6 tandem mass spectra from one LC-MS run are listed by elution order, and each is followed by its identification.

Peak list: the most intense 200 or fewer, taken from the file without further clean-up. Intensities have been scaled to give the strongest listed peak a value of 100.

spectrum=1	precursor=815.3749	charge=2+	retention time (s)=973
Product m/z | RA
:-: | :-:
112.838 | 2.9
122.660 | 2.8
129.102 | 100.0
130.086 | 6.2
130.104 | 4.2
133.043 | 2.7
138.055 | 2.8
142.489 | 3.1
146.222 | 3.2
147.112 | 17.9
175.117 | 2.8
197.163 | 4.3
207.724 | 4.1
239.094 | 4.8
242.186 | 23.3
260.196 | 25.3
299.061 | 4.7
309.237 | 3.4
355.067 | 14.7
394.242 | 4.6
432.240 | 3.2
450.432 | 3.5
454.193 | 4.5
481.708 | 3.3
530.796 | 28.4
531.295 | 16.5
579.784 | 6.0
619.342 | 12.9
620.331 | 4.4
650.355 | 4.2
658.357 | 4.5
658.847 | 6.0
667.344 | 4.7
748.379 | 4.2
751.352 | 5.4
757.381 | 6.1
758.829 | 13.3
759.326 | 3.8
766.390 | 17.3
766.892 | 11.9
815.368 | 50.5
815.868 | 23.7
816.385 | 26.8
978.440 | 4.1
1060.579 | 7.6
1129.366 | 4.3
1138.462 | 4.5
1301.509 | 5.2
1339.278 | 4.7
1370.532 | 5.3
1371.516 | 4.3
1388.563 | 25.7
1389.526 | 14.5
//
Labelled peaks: 147.11: y1 +K, 260.20: y2 +I, 432.24: y4 +GD, 620.33: y6 +ST, 748.38: y7 +Q, 978.44: y9 +N(deam)D, 1138.46: y10 +C(cam), 1301.51: y11 +Y, 1388.56: y12 +S, 758.83: y13 2+ +K, 242.19: b2 +LK, 1370.53: b12, 129.10: y1-H2O, 130.09: y1-NH3, 1371.52: y12-NH3, 815.37: parent 2+, 133.04: imm C(cam), 130.10: y1-H2O 13C, 759.33: y13 2+ 13C, 815.87: parent 2+ 13C
Plausible peptides:
* LKSYC(cam)N(deam)DQSTGDIK: fairly confident, 95%
Formula: C67H108N18O27S; Matched intensity: 57%; Measured neutral mass: 1628.735 Da

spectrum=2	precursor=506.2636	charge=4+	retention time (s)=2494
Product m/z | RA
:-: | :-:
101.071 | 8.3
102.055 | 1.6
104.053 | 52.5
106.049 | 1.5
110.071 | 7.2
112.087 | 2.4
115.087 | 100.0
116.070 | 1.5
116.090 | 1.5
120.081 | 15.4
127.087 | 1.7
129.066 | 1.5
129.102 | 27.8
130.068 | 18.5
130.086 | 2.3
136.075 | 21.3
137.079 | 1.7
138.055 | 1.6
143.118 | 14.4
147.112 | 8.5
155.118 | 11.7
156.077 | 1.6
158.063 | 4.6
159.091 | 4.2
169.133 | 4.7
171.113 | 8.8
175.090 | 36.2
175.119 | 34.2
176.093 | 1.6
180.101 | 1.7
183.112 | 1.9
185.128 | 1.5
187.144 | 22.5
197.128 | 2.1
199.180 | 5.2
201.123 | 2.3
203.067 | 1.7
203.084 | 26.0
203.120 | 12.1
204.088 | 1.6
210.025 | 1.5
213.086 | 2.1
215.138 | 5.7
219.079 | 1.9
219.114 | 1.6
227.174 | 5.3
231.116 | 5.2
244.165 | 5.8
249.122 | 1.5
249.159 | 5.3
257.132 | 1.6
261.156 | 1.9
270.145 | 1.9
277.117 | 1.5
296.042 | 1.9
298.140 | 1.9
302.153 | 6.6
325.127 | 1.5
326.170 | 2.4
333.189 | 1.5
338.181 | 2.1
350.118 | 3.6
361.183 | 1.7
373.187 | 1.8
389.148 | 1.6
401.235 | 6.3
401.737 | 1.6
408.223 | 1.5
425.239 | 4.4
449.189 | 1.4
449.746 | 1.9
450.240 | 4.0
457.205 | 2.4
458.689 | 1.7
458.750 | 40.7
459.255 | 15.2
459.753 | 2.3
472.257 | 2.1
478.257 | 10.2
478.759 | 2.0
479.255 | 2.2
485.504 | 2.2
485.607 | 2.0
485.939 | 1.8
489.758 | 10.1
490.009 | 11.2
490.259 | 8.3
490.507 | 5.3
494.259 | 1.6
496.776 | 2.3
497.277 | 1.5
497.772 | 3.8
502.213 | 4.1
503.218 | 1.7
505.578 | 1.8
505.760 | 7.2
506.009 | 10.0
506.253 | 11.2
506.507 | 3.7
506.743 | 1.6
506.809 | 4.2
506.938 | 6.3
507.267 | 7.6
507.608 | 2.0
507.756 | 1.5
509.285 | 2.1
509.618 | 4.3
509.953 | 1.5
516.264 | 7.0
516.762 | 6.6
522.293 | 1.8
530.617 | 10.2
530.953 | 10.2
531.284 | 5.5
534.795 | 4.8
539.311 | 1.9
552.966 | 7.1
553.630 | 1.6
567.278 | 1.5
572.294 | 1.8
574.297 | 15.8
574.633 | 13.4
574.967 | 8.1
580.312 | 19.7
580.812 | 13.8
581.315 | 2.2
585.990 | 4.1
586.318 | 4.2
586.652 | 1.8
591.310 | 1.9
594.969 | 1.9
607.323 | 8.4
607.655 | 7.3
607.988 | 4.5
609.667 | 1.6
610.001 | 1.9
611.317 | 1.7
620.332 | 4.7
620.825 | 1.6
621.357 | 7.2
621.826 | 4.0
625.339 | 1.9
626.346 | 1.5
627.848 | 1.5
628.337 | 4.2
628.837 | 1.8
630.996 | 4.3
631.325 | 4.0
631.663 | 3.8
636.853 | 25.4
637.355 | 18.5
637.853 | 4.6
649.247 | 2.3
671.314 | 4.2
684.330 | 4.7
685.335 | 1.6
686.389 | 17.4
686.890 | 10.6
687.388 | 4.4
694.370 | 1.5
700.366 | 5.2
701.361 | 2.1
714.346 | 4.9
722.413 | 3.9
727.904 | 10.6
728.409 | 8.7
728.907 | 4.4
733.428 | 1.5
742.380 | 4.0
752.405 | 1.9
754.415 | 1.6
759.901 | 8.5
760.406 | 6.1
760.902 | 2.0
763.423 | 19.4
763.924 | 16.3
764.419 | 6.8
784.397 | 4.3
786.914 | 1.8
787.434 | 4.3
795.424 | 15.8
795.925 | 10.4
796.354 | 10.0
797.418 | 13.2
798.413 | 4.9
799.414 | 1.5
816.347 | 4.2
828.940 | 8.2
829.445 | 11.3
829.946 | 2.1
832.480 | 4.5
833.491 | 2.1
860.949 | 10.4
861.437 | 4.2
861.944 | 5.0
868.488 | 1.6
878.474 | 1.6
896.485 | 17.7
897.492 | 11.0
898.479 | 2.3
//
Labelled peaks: 175.12: y1 +R, 401.24: y6 2+, 458.75: y7 2+ +D, 516.26: y8 2+ +D, 580.31: y9 2+ +K, 636.85: y10 2+ +I, 686.39: y11 2+ +V, 759.90: y12 2+ +M(ox), 795.42: y13 2+ +A, 530.62: y13 3+, 860.95: y14 2+ +M, 574.30: y14 3+, 607.32: y15 3+ +V, 631.00: y16 3+ +A, 203.08: b2 +MA, 302.15: b3 +V, 628.34: y5-NH3, 898.48: y7-H2O, 449.75: y7-H2O 2+, 450.24: y7-NH3 2+, 627.85: y10-H2O 2+, 727.90: y12-CH4SO 2+, 763.42: y13-CH4SO 2+, 786.91: y13-NH3 2+, 828.94: y14-CH4SO 2+, 799.41: b8-CH4SO, 175.09: a2, 490.26: parent-CH4SO 4+, 350.12: int. MAM(ox), 373.19: int. AVMA, 449.19: int. VMAM(ox), 104.05: imm M, 112.09: imm R-NH3, 176.09: a2 13C, 204.09: b2 13C, 401.74: y6 2+ 13C, 459.26: y7 2+ 13C, 459.75: y7 2+ 13C2, 490.51: parent-CH4SO 4+ 13C, 516.76: y8 2+ 13C, 530.95: y13 3+ 13C, 531.28: y13 3+ 13C2, 574.63: y14 3+ 13C, 574.97: y14 3+ 13C2, 580.81: y9 2+ 13C, 581.32: y9 2+ 13C2, 607.66: y15 3+ 13C, 607.99: y15 3+ 13C2, 631.33: y16 3+ 13C, 631.66: y16 3+ 13C2, 637.36: y10 2+ 13C, 637.85: y10 2+ 13C2, 686.89: y11 2+ 13C, 687.39: y11 2+ 13C2, 728.41: y12-CH4SO 2+ 13C, 728.91: y12-CH4SO 2+ 13C2, 760.41: y12 2+ 13C, 760.90: y12 2+ 13C2, 763.92: y13-CH4SO 2+ 13C, 795.93: y13 2+ 13C, 829.45: y14-CH4SO 2+ 13C, 829.95: y14-CH4SO 2+ 13C2
Plausible peptides:
* MAVMAM(ox)VIKDDRLNKDR: fairly confident, 95%
Formula: C83H148N26O26S3; Matched intensity: 47%; Measured neutral mass: 2021.025 Da

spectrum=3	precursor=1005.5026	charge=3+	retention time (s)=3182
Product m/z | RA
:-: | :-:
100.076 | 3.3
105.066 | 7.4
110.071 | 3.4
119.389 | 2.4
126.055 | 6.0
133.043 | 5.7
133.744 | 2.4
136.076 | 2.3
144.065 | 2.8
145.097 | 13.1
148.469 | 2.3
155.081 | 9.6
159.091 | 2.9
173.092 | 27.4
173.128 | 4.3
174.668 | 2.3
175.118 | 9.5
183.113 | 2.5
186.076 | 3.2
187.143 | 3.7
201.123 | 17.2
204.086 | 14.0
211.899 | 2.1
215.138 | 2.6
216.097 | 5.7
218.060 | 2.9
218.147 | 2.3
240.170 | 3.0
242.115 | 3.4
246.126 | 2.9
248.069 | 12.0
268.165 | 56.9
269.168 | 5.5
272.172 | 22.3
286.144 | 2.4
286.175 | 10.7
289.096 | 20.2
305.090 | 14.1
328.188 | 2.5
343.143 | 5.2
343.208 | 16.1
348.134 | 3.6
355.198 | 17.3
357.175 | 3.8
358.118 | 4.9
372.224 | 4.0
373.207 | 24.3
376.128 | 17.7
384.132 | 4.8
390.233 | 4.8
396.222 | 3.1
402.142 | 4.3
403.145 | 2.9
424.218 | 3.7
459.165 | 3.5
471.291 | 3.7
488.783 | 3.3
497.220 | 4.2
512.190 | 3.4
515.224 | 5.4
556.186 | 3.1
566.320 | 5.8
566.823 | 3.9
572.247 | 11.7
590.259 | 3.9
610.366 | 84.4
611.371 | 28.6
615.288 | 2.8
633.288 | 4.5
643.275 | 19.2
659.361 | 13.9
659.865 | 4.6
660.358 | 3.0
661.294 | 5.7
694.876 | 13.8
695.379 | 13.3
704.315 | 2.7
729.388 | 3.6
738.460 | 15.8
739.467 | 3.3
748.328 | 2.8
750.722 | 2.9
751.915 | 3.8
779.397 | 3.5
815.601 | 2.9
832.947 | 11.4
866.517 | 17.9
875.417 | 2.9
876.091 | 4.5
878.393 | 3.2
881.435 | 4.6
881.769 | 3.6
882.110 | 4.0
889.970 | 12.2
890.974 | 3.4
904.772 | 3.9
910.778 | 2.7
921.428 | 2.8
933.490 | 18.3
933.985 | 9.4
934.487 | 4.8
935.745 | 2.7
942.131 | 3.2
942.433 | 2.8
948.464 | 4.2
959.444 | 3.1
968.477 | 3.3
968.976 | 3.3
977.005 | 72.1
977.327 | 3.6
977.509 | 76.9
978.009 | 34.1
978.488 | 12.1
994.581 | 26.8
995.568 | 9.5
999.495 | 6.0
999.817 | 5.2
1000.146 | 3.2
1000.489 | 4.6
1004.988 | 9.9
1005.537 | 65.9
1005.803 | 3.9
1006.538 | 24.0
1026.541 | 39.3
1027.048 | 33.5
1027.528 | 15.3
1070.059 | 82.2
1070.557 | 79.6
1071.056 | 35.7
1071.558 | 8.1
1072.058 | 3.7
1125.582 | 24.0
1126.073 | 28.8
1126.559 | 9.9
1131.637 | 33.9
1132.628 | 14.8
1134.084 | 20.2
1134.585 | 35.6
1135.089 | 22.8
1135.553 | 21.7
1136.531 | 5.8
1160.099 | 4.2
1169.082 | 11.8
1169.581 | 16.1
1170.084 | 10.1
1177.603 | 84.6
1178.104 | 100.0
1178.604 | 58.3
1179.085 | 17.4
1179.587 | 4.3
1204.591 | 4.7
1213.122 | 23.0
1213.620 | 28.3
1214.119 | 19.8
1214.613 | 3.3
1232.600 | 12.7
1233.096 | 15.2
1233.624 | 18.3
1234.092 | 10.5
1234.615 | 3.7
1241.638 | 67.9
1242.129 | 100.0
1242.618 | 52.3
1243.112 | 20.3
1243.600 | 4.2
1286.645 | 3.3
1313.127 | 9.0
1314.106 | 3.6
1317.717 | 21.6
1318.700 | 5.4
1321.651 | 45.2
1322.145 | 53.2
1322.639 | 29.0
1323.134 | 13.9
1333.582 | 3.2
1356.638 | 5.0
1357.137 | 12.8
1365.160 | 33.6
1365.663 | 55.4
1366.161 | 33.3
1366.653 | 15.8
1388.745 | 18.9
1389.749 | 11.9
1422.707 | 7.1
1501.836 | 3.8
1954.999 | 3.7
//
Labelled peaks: 175.12: y1 +R, 272.17: y2 +P, 343.21: y3 +A, 610.37: y6 +PGL, 738.46: y7 +K, 866.52: y8 +Q, 995.57: y9 +Q(deam), 889.97: y15 2+, 933.49: y16 2+ +S, 977.01: y17 2+ +S, 1026.54: y18 2+ +V, 1070.06: y19 2+ +S, 1134.08: y20 2+ +Q, 1177.60: y21 2+ +S, 1213.12: y22 2+ +A, 1241.64: y23 2+ +G, 1321.65: y24 2+ +C(cam), 1365.16: y25 2+ +S, 173.09: b2 +AT, 286.18: b3 +L, 373.21: b4 +S, 590.26: b6 +C(cam)G, 661.29: b7 +A, 748.33: b8 +S, 881.44: y15-NH3 2+, 968.48: y17-NH3 2+, 1125.58: y20-NH3 2+, 1169.08: y21-NH3 2+, 1204.59: y22-NH3 2+, 1232.60: y23-H2O 2+, 1313.13: y24-NH3 2+, 1356.64: y25-NH3 2+, 155.08: b2-H2O, 268.17: b3-H2O, 355.20: b4-H2O, 515.22: b5-H2O, 572.25: b6-H2O, 643.28: b7-H2O, 145.10: a2, 999.50: parent-H2O 3+, 999.82: parent-NH3 3+, 173.13: int. LS-CO, 183.11: int. LS-H2O, 187.14: int. TL-CO, 201.12: int. LS, 215.14: int. TL, 216.10: int. SQ, 218.06: int. C(cam)G, 248.07: int. SC(cam), 289.10: int. C(cam)GA, 376.13: int. SC(cam)GA, 133.04: imm C(cam), 136.08: imm Y, 159.09: imm W, 269.17: b3-H2O 13C, 611.37: y6 13C, 739.47: y7 13C, 933.99: y16 2+ 13C, 934.49: y16 2+ 13C2, 968.98: y17-NH3 2+ 13C, 977.51: y17 2+ 13C, 978.01: y17 2+ 13C2, 1000.15: parent-NH3 3+ 13C, 1000.49: parent-NH3 3+ 13C2, 1027.05: y18 2+ 13C, 1070.56: y19 2+ 13C, 1071.06: y19 2+ 13C2, 1071.56: y19 2+ 13C3, 1134.59: y20 2+ 13C, 1135.09: y20 2+ 13C2, 1169.58: y21-NH3 2+ 13C, 1170.08: y21-NH3 2+ 13C2, 1178.10: y21 2+ 13C, 1178.60: y21 2+ 13C2, 1213.62: y22 2+ 13C, 1214.12: y22 2+ 13C2, 1214.61: y22 2+ 13C3, 1233.10: y23-H2O 2+ 13C, 1322.15: y24 2+ 13C, 1322.64: y24 2+ 13C2, 1323.13: y24 2+ 13C3, 1357.14: y25-NH3 2+ 13C, 1365.66: y25 2+ 13C, 1366.16: y25 2+ 13C2, 1366.65: y25 2+ 13C3
Plausible peptides:
* ATLSC(cam)GASQSVSSSYLAWYQ(deam)QKPGLAPR: fairly confident, 85%
Formula: C132H204N36O43S; Matched intensity: 68%; Measured neutral mass: 3013.486 Da

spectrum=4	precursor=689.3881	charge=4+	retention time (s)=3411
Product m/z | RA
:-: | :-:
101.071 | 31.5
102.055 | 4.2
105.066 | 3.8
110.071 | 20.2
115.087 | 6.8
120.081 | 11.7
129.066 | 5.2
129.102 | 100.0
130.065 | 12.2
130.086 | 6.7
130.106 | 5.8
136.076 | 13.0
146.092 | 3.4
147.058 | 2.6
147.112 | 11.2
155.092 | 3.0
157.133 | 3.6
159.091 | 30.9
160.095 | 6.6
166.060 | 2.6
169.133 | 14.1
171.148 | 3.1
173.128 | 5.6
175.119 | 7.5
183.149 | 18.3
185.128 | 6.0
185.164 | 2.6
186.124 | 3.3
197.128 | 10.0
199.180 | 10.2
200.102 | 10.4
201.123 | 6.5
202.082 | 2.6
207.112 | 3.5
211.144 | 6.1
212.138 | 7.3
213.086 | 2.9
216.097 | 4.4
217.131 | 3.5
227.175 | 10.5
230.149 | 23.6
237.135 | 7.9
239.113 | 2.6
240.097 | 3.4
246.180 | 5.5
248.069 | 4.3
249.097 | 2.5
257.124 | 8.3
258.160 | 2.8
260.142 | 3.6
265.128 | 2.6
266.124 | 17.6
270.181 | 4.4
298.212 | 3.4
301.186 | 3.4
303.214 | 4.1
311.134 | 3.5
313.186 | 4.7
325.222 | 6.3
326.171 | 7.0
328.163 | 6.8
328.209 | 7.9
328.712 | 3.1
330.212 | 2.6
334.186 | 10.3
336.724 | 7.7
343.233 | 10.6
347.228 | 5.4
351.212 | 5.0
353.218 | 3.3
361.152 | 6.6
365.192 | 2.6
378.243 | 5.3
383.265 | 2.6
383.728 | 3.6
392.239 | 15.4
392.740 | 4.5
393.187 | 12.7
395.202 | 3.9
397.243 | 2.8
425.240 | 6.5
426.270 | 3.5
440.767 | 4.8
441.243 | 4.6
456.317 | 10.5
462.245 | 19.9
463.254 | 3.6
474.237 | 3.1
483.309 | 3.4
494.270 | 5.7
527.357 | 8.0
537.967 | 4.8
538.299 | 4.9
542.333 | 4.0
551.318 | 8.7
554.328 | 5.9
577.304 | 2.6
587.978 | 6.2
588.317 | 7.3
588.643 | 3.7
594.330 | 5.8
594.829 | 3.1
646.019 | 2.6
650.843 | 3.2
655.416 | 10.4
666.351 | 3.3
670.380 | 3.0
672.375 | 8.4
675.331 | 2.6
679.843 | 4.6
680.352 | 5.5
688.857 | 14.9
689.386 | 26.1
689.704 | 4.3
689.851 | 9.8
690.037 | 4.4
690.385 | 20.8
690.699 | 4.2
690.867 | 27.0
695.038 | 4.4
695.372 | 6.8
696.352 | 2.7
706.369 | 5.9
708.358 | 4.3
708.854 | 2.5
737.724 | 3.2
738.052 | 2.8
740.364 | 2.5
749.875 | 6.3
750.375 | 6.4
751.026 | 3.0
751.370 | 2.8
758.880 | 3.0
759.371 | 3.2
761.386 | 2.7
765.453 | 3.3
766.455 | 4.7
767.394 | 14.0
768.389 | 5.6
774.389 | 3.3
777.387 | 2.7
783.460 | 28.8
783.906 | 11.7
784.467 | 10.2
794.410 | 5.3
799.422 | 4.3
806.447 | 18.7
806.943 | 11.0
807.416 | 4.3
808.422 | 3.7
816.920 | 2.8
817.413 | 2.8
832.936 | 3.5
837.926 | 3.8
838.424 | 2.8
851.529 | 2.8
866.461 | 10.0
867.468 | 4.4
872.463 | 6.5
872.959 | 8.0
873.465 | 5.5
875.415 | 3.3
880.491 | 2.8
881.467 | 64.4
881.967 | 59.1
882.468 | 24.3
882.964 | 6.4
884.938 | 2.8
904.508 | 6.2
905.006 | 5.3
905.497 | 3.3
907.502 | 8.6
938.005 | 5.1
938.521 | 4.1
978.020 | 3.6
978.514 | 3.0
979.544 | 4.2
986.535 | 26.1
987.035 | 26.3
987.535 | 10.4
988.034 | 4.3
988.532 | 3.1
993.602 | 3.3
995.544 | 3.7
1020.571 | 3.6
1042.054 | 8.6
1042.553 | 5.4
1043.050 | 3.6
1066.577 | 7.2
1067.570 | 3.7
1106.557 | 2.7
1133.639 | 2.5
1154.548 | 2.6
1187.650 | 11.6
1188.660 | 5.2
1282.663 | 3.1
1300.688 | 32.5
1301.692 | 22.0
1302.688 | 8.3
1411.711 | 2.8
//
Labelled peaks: 147.11: y1 +K, 246.18: y2 +V, 347.23: y3 +T, 551.32: y5 +GF, 767.39: y7 +SE, 866.46: y8 +V, 979.54: y9 +L, 1066.58: y10 +S, 1300.69: y12 +PH, 650.84: y12 2+, 832.94: y15 2+ +VHQ, 881.47: y16 2+ +P, 587.98: y16 3+, 938.01: y17 2+ +L, 986.54: y18 2+ +P, 230.15: b2 +TK, 343.23: b3 +L, 456.32: b4 +L, 527.36: b5 +A, 655.42: b6 +Q, 328.21: b6 2+, 392.24: b7 2+ +Q, 440.77: b8 2+ +P, 993.60: b9 +L, 129.10: y1-H2O, 130.09: y1-NH3, 1411.71: y13-NH3, 706.37: y13-NH3 2+, 872.46: y16-H2O 2+, 872.96: y16-NH3 2+, 978.02: y18-NH3 2+, 1042.05: y19-NH3 2+, 212.14: b2-H2O, 325.22: b3-H2O, 765.45: b7-H2O, 383.73: b7-NH3 2+, 689.39: parent 4+, 157.13: int. LA-CO, 169.13: int. PV-CO, 173.13: int. SL-CO, 183.15: int. PL-CO, 185.13: int. LA, 197.13: int. PV, 199.18: int. LL-CO, 200.10: int. AQ, 201.12: int. SL, 211.14: int. PL, 227.18: int. LL, 237.14: int. VH, 257.12: int. QQ, 266.12: int. HQ, 298.21: int. LLA, 313.19: int. LAQ, 328.16: int. AQQ, 334.19: int. PVH, 365.19: int. VHQ, 426.27: int. LLAQ, 441.24: int. LAQQ, 462.25: int. PVHQ, 696.35: int. PVHQPH, 101.07: imm Q, 102.06: imm E, 110.07: imm H, 120.08: imm F, 130.11: y1-H2O 13C, 328.71: b6 2+ 13C, 392.74: b7 2+ 13C, 588.32: y16 3+ 13C, 867.47: y8 13C, 873.47: y16-NH3 2+ 13C, 881.97: y16 2+ 13C, 882.47: y16 2+ 13C2, 882.96: y16 2+ 13C3, 978.51: y18-NH3 2+ 13C, 987.04: y18 2+ 13C, 987.54: y18 2+ 13C2, 988.03: y18 2+ 13C3, 1042.55: y19-NH3 2+ 13C, 1043.05: y19-NH3 2+ 13C2, 1301.69: y12 13C, 1302.69: y12 13C2
Plausible peptides:
* TKLLAQQPLPVHQPHSLVSEGFTVK: confident, 99%
Formula: C126H204N34O35; Matched intensity: 59%; Measured neutral mass: 2753.523 Da

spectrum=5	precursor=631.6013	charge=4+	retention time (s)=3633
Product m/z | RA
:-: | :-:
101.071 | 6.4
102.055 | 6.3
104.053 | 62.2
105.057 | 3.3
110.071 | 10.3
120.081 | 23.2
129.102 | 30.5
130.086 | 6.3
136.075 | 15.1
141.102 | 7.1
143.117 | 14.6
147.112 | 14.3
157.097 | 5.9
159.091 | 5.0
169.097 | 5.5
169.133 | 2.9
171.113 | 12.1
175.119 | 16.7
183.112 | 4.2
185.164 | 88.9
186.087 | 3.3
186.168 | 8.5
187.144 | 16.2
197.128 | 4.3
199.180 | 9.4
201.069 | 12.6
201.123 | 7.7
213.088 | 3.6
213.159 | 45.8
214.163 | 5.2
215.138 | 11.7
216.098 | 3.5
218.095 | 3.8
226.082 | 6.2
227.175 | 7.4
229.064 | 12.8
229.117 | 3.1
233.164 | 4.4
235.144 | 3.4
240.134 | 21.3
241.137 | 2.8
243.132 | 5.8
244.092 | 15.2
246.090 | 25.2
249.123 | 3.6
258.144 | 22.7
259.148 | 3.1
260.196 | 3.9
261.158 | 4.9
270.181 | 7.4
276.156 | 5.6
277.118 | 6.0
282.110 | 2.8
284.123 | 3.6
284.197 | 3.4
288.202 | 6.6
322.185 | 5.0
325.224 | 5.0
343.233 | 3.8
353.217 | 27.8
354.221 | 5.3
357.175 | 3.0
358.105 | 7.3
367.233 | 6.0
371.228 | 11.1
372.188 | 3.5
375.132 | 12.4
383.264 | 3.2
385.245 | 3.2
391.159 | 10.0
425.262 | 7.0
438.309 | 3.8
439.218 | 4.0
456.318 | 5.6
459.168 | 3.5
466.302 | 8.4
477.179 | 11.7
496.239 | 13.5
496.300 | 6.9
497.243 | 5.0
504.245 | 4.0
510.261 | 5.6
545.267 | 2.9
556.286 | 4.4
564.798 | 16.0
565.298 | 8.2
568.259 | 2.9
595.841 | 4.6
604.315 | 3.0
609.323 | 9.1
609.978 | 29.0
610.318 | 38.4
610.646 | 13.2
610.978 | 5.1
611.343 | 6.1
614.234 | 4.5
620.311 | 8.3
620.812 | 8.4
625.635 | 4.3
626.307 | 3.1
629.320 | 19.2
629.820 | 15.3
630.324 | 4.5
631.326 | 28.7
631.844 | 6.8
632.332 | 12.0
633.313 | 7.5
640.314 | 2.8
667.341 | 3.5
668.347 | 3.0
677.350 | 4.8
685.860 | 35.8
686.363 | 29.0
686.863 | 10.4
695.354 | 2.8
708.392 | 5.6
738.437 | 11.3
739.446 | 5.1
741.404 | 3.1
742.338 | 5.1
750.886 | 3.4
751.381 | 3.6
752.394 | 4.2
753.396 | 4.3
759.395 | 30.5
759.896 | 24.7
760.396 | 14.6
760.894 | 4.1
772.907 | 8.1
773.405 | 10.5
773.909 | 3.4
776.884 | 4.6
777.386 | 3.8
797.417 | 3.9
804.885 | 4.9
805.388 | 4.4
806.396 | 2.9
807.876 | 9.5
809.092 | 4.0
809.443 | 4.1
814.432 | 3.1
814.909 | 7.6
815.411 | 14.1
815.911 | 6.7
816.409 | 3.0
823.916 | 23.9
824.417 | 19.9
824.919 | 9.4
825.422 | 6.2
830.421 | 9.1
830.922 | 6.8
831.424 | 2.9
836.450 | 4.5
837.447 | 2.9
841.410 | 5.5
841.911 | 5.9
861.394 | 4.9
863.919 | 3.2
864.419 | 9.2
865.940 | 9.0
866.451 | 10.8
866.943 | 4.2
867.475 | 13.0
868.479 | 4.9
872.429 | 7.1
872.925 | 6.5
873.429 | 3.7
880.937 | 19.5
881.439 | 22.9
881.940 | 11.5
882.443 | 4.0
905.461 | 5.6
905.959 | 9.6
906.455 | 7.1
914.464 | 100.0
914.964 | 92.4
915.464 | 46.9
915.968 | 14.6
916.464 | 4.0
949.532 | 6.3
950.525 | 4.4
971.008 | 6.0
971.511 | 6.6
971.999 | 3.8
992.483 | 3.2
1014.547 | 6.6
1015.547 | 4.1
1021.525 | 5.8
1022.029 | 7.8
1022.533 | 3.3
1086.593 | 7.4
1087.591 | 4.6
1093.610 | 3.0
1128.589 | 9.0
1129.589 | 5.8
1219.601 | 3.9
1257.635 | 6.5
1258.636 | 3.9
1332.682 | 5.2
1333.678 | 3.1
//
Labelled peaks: 147.11: y1 +K, 276.16: y2 +E, 439.22: y3 +Y, 496.24: y4 +G, 609.32: y5 +I, 708.39: y6 +V, 836.45: y7 +Q, 949.53: y8 +L, 1086.59: y9 +H, 772.91: y13 2+, 830.42: y14 2+ +D, 865.94: y15 2+ +A, 914.46: y16 2+ +P, 609.98: y16 3+, 971.01: y17 2+ +I, 1021.53: y18 2+ +T, 213.16: b2 +VI, 383.26: b4 +LG, 129.10: y1-H2O, 130.09: y1-NH3, 258.14: y2-H2O, 905.46: y16-H2O 2+, 905.96: y16-NH3 2+, 185.16: a2, 270.18: int. LGV, 284.12: int. PAD, 284.20: int. ILG, 371.23: int. LGVT, 372.19: int. NEK, 101.07: imm Q, 102.06: imm E, 110.07: imm H, 136.08: imm Y, 186.17: a2 13C, 214.16: b2 13C, 259.15: y2-H2O 13C, 497.24: y4 13C, 610.32: y16 3+ 13C, 773.41: y13 2+ 13C, 773.91: y13 2+ 13C2, 830.92: y14 2+ 13C, 831.42: y14 2+ 13C2, 837.45: y7 13C, 906.46: y16-NH3 2+ 13C, 914.96: y16 2+ 13C, 915.46: y16 2+ 13C2, 915.97: y16 2+ 13C3, 971.51: y17 2+ 13C, 1022.03: y18 2+ 13C, 1022.53: y18 2+ 13C2, 1087.59: y9 13C
Plausible peptides:
* VILGVTIPADSNEKHLQVIGYEK: confident, 99%
Formula: C114H187N29O35; Matched intensity: 39%; Measured neutral mass: 2522.376 Da

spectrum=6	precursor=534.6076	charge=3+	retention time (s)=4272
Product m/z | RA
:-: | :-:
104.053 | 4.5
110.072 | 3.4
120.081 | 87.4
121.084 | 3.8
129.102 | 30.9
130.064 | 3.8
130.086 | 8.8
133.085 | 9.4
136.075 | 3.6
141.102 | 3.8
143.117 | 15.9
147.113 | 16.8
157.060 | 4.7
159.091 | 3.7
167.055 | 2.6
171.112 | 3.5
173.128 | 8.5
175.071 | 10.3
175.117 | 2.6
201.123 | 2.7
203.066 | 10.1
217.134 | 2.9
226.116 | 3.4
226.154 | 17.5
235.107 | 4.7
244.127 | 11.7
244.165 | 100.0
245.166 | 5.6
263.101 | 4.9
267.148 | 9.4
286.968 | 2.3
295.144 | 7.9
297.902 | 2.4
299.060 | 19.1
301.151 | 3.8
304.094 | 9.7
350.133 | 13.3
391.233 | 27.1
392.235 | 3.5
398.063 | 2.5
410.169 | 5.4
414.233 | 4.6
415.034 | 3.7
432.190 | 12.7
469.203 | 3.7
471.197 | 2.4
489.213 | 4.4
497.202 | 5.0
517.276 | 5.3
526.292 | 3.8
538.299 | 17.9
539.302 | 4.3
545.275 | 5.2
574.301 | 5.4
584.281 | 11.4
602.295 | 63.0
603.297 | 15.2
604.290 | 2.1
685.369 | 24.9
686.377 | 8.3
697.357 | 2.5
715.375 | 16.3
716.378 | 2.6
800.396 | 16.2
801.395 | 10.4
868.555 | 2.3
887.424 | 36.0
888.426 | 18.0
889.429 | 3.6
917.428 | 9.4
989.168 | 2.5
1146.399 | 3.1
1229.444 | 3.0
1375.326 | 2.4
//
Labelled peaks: 147.11: y1 +K, 244.17: y2 +P, 391.23: y3 +F, 538.30: y4 +F, 685.37: y5 +F, 800.40: y6 +D, 887.42: y7 +S, 244.13: b2 +KN(deam), 301.15: b3 +G, 432.19: b4 +M, 545.28: b5 +I, 602.30: b6 +G, 715.38: b7 +L, 917.43: b9 +SD, 129.10: y1-H2O, 130.09: y1-NH3, 226.15: y2-H2O, 226.12: b2-H2O, 584.28: b6-H2O, 517.28: a5, 574.30: a6, 143.12: int. IG-CO, 171.11: int. IG, 173.13: int. LS-CO, 175.07: int. SD-CO, 201.12: int. LS, 203.07: int. SD, 235.11: int. DF-CO, 263.10: int. DF, 267.15: int. FF-CO, 295.14: int. FF, 304.09: int. N(deam)GM, 350.13: int. SDF, 410.17: int. DFF, 497.20: int. SDFF, 104.05: imm M, 120.08: imm F, 121.08: imm F 13C, 245.17: y2 13C, 392.24: y3 13C, 539.30: y4 13C, 603.30: b6 13C, 686.38: y5 13C, 716.38: b7 13C, 801.40: y6 13C, 888.43: y7 13C, 889.43: y7 13C2
Plausible peptides:
* KN(deam)GMIGLSDFFFPK: confident, 99%
Formula: C76H112N16O20S; Matched intensity: 87%; Measured neutral mass: 1600.801 Da

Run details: The analysed material came from Homo sapiens. Conditions of this sample: material: ejaculated spermatozoa. Protein digestion was performed with trypsin. Fragmentation = HCD.